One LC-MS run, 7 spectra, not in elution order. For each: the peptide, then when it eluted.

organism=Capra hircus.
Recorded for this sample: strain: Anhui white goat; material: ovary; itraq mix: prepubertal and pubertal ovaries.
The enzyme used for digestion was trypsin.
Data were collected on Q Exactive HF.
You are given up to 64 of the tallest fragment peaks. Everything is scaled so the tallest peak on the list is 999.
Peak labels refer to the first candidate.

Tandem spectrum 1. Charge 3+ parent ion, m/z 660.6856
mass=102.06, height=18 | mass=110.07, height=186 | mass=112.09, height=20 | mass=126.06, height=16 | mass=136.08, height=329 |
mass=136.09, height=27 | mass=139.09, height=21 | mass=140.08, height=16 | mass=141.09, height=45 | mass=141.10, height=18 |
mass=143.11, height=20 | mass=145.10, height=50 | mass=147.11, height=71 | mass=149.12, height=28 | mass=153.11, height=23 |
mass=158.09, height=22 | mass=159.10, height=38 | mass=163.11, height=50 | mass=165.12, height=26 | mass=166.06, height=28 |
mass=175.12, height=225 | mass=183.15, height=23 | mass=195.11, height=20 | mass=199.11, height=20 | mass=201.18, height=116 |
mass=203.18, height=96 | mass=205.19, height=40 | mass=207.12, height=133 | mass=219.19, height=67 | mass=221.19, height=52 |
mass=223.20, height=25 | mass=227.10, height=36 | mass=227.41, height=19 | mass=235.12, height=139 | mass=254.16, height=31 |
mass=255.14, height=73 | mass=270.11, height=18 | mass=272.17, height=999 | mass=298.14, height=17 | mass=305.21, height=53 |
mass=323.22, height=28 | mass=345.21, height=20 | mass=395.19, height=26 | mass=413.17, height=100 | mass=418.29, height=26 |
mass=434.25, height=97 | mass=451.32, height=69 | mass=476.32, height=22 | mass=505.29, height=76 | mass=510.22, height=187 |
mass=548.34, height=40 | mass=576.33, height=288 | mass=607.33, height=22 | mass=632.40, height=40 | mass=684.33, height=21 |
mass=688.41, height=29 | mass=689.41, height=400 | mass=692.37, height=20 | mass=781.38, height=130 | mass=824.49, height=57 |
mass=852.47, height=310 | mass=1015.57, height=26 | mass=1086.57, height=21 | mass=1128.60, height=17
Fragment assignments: y1+ +R (175.12), y2+ +P (272.17), y6+ (684.33), y7+ +P (781.38), y10+ +PHL (1128.60), b1+ +(+304.21)-E (434.25), b2+ +A (505.29), b3+ +A (576.33), b4+ +L (689.41), b5+ +Y (852.47), y1-NH3+ (158.09), y2-H2O+ (254.16), y2-NH3+ (255.14), a3+ (548.34), internal PP (195.11), internal PE-CO (199.11), internal PH-CO (207.12), internal PE (227.10), internal PH (235.12), internal PEA (298.14), internal PPEA (395.19), internal PEAD (413.17), internal PPEAD (510.22), immonium E (102.06), immonium H (110.07), immonium R-NH3 (112.09), immonium Y (136.08), whole tag (305.21)
Plausible peptides: {"(+304.21)-EAALYPHLPPEADPR": "99%"}
Elution time: 39.9 minutes

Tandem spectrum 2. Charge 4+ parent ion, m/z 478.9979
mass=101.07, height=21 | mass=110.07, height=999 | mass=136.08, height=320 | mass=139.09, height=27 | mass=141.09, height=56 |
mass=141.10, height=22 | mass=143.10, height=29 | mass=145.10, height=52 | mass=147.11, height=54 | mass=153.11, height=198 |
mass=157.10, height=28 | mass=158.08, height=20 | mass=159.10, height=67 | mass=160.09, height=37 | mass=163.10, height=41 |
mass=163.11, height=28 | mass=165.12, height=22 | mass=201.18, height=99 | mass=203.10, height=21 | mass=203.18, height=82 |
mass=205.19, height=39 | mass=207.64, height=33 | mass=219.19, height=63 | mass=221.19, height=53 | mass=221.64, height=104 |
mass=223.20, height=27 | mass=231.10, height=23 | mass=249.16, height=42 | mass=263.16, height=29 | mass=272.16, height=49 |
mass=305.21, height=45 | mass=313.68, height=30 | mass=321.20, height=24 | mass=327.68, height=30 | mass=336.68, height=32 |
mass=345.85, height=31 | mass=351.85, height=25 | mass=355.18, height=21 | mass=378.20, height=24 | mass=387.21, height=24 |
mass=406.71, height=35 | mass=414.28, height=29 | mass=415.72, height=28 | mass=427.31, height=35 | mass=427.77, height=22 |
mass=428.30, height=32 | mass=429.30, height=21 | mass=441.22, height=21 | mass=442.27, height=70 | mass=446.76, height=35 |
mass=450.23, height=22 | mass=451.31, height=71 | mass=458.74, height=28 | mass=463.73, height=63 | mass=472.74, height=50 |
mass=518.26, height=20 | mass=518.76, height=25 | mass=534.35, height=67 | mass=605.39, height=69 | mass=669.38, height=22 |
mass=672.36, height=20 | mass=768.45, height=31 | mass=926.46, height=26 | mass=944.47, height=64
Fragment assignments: y1+ +K(+304.21) (451.31), y3+ +AM(+15.99) (669.38), b1+ +(+304.21)-H (442.27), b1++ (221.64), b2++ +T (272.16), b3+ +E (672.36), b3++ (336.68), b4++ +T (387.21), b5++ +G (415.72), b6+ +N (944.47), b6++ (472.74), y2-CH4SO+ (534.35), y3-CH4SO+ (605.39), y4-CH4SO+ (768.45), b2-H2O++ (263.16), b3-H2O++ (327.68), b4-H2O++ (378.20), b5-H2O++ (406.71), b6-H2O+ (926.46), b6-H2O++ (463.73), a1+ (414.28), internal TE-CO (203.10), internal TE (231.10), immonium H (110.07), immonium Y (136.08), whole tag (305.21)
Plausible peptides: {"(+304.21)-HTETGNHYAM(+15.99)K(+304.21)": "99%"}
Elution time: 17.1 minutes

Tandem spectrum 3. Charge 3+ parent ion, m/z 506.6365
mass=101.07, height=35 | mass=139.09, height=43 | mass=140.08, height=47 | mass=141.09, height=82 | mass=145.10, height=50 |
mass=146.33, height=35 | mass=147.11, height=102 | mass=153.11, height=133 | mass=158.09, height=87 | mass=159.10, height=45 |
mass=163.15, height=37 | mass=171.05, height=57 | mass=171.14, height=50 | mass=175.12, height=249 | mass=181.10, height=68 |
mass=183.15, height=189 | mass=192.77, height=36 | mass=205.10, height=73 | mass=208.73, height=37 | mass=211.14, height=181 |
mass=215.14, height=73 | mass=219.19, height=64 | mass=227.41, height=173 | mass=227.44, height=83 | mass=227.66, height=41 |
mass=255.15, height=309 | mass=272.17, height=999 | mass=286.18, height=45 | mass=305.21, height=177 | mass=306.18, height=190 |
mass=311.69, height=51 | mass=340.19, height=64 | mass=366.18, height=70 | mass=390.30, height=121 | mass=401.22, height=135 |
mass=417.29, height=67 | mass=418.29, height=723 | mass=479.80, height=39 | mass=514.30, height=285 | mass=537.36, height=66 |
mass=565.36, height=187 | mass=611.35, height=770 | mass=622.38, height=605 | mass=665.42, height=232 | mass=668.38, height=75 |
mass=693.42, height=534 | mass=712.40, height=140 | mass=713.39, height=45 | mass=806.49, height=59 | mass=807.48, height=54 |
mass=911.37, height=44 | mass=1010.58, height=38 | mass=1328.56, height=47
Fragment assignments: y1+ +R (175.12), y2+ +P (272.17), y3+ +E (401.22), y4+ +L (514.30), y5+ +P (611.35), y5++ (306.18), y6+ +T (712.40), b1+ +(+304.21)-L (418.29), b2+ +F (565.36), b3+ +G (622.38), b4+ +A (693.42), b5+ +L (806.49), y1-NH3+ (158.09), y2-NH3+ (255.15), y7-H2O+ (807.48), a1+ (390.30), a2+ (537.36), a4+ (665.42), internal PL-CO (183.15), internal FG (205.10), internal PL (211.14), internal LT (215.14), internal PLE (340.19)
Plausible peptides: {"(+304.21)-LFGALTPLEPR": "99%"}
Elution time: 56.9 minutes

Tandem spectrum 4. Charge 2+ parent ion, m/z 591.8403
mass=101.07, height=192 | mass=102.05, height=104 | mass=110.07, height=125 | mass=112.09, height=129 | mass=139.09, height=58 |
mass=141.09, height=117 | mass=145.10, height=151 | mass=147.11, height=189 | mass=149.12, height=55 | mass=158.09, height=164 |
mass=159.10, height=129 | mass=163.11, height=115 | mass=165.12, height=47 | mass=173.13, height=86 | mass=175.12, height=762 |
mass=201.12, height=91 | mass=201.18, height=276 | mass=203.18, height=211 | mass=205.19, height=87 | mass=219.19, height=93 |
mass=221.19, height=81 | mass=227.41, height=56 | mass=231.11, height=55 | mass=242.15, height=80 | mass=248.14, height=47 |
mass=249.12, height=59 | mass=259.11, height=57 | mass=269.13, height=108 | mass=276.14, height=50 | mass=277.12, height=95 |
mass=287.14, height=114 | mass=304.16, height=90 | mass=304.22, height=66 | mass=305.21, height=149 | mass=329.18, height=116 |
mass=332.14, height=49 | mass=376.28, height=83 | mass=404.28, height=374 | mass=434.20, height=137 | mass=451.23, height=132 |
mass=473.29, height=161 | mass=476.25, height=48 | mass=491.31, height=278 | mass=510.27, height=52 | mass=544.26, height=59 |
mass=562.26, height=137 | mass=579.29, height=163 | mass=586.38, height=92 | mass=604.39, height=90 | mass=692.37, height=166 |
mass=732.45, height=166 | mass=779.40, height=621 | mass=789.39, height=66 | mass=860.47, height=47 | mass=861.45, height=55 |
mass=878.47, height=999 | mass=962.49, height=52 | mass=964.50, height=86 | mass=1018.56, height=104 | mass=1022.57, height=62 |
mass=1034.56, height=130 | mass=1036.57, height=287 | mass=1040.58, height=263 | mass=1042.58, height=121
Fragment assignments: y1+ +R (175.12), y2+ +E (304.16), y3+ +F (451.23), y4+ +Q (579.29), y5+ +I (692.37), y6+ +S (779.40), b1+ +(+304.21)-V (404.28), b2+ +S (491.31), b3+ +I (604.39), b4+ +Q (732.45), y1-NH3+ (158.09), y2-NH3+ (287.14), y3-NH3+ (434.20), y4-NH3+ (562.26), b2-H2O+ (473.29), b3-H2O+ (586.38), a1+ (376.28), internal SIQ (329.18), immonium Q (101.07), immonium E (102.05), immonium R-NH3 (112.09)
Plausible peptides: {"(+304.21)-VSIQFER": "99%"}
Elution time: 37.2 minutes

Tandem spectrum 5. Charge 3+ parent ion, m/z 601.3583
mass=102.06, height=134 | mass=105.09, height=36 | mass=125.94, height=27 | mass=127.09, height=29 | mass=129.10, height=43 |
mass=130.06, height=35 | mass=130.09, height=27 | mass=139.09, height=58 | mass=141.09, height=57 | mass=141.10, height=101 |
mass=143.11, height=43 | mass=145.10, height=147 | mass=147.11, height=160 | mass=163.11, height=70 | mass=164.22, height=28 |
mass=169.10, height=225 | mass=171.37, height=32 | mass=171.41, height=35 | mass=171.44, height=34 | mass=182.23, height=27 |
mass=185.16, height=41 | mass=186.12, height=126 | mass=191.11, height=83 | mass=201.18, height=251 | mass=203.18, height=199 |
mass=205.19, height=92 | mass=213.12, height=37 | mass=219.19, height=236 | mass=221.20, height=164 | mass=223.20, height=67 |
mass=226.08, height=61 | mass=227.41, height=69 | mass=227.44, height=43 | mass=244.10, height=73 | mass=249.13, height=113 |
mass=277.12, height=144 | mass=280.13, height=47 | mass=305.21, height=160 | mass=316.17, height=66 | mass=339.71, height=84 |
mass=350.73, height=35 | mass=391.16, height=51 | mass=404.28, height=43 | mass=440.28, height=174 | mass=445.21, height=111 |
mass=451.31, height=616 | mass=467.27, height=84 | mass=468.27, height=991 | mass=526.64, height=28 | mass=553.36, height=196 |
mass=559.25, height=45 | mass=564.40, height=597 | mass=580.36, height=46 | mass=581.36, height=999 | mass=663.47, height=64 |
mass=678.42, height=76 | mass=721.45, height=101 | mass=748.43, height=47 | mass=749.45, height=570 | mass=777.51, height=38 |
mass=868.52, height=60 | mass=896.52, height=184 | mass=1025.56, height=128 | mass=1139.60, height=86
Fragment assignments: y1+ +K(+304.21) (451.31), y2+ +L (564.40), y3+ +V (663.47), y4+ +N (777.51), b1+ +(+304.21)-Y (468.27), b2+ +L (581.36), b3+ +P (678.42), b4+ +A (749.45), b5+ +F (896.52), b6+ +E (1025.56), b7+ +N (1139.60), a1+ (440.28), a2+ (553.36), a4+ (721.45), a5+ (868.52), internal PA-CO (141.10), internal PA (169.10), internal FE (277.12), internal PAF (316.17), internal PAFE (445.21), internal PAFEN (559.25), immonium E (102.06), whole tag (305.21)
Plausible peptides: {"(+304.21)-YLPAFENVLK(+304.21)": "99%"}
Elution time: 53.5 minutes

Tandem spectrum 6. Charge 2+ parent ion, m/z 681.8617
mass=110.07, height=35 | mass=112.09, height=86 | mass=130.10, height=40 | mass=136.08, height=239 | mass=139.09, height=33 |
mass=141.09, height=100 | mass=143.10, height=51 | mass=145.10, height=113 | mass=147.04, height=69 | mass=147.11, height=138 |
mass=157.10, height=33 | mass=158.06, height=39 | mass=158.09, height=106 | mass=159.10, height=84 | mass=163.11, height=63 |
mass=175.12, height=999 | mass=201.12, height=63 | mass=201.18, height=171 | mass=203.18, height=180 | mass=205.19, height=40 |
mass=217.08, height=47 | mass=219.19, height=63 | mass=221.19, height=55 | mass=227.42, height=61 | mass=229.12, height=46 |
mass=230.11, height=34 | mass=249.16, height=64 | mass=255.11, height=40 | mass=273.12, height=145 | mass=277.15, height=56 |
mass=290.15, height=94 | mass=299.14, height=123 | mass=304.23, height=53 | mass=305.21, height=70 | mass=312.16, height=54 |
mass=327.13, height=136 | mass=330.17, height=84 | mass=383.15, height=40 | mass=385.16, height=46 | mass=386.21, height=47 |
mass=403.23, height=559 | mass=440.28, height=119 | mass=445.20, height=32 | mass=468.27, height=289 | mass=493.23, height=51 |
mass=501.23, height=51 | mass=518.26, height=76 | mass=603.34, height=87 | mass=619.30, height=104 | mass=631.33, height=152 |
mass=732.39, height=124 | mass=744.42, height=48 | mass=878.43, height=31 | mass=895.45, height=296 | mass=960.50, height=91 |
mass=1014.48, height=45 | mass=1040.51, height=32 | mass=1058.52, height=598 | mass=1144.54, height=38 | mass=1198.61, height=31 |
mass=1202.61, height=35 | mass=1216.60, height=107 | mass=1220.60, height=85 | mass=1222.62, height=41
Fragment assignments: y1+ +R (175.12), y2+ +D (290.15), y3+ +I (403.23), y4+ +D (518.26), y5+ +T (619.30), y6+ +L (732.39), y7+ +Y (895.45), b1+ +(+304.21)-Y (468.27), b2+ +Y (631.33), b3+ +L (744.42), b5+ +TD (960.50), y1-NH3+ (158.09), y2-NH3+ (273.12), y3-NH3+ (386.21), y4-NH3+ (501.23), y7-NH3+ (878.43), a1+ (440.28), a2+ (603.34), internal DI-CO (201.12), internal TD (217.08), internal DI (229.12), internal YL-CO (249.16), internal YL (277.15), internal LTD-H2O (312.16), internal LTD (330.17), internal TDID (445.20), internal YLTD (493.23), immonium R-NH3 (112.09), immonium Y (136.08)
Plausible peptides: {"(+304.21)-YYLTDIDR": "99%"}
Elution time: 40.6 minutes

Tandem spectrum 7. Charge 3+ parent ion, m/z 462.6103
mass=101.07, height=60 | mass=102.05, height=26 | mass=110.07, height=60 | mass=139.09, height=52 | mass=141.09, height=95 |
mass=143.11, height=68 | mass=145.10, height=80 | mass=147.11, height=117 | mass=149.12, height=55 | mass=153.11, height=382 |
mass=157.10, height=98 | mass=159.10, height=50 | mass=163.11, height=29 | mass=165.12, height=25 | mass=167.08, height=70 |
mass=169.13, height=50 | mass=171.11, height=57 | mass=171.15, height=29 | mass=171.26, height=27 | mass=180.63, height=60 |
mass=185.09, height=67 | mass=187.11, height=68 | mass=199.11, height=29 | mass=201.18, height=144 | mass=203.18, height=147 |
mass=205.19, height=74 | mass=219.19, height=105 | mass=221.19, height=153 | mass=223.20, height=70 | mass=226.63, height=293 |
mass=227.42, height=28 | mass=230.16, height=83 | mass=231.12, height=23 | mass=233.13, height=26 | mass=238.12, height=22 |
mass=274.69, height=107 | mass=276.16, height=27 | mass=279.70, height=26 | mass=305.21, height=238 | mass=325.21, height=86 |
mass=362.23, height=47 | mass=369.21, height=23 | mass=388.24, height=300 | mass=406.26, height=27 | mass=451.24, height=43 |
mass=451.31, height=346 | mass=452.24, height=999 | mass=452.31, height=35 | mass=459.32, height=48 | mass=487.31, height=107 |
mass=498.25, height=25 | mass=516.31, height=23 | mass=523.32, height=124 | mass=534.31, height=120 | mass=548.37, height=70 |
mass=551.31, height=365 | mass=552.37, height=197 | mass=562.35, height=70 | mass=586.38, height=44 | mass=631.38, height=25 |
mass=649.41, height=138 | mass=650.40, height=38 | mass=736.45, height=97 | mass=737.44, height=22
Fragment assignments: y1+ +K(+304.21) (451.31), y2+ +T (552.37), y3+ +P (649.41), y3++ (325.21), y4+ +S (736.45), b1+ +(+304.21)-M(+15.99) (452.24), b2+ +V (551.31), b2-CH4SO+ (487.31), b3-CH4SO+ (586.38), a2+ (523.32), whole tag (305.21)
Plausible peptides: {"(+304.21)-M(+15.99)VVSPTK(+304.21)": "99%"}
Elution time: 26.6 minutes